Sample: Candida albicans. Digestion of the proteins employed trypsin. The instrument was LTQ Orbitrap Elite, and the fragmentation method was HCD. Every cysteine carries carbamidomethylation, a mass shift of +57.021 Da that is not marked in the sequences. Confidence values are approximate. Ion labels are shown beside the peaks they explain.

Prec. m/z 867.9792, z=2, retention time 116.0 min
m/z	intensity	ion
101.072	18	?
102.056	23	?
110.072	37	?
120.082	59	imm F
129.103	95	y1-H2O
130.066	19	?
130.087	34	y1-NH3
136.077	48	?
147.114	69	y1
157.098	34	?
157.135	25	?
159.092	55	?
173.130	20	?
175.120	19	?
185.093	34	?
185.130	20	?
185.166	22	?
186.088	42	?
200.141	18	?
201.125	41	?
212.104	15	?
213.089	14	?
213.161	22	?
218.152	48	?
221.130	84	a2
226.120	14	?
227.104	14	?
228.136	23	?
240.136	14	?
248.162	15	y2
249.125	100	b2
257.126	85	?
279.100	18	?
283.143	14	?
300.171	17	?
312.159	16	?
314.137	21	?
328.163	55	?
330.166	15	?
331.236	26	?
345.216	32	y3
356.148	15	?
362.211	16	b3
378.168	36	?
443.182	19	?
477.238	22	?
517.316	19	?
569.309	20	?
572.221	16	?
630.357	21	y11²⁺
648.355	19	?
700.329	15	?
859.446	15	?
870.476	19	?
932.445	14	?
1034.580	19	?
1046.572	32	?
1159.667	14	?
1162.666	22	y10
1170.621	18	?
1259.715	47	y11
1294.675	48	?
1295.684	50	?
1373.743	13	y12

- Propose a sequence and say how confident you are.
  1. TFINPDLSNIFKPTK, very strong, 99%

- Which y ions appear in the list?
  y1, y2, y3, y10, y11 and y12.

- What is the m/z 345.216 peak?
  Ion: y3. m/z: 345.216. Corresponds to the last 3 residues (PTK), charge 1+.

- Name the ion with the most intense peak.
  The peak at m/z 249.125 is the ion b2, which here means the first 2 residues (TF), charge 1+.